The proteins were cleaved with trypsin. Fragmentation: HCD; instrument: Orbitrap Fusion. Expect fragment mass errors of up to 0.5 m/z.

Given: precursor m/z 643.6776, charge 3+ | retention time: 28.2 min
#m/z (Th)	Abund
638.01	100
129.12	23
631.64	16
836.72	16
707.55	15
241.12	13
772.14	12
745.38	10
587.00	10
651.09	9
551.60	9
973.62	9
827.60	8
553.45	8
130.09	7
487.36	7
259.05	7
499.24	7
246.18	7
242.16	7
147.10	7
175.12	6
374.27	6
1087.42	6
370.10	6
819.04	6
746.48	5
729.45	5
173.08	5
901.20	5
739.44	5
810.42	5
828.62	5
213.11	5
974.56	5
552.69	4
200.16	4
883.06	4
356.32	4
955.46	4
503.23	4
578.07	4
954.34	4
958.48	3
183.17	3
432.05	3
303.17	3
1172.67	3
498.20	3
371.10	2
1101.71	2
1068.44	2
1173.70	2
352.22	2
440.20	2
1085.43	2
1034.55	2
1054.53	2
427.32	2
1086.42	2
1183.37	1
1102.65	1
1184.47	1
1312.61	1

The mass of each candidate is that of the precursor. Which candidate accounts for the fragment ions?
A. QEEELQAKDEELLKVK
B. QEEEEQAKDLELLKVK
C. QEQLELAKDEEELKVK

Result: A, QEEELQAKDEELLKVK.

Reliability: 0.99
Identified fragments: 129.12 is y1-H2O+ | 147.10 is y1+ | 241.12 is b2-NH3+ | 246.18 is y2+ | 370.10 is b3-NH3+ | 374.27 is y3+ | 498.20 is b4-H2O+ | 499.24 is b4-NH3+ | 551.60 is y9++ | 587.00 is y10++ | 638.01 is p-H2O+++ | 651.09 is y11++ | 707.55 is y12++ | 729.45 is y6+ | 772.14 is y13++ | 810.42 is b7-H2O+ | 836.72 is y14++ | 883.06 is b15-H2O++ | 901.20 is y15++ | 973.62 is y8+ | 974.56 is y8+ isotope | 1101.71 is y9+ | 1102.65 is y9+ isotope | 1172.67 is y10+ | 1173.70 is y10+ isotope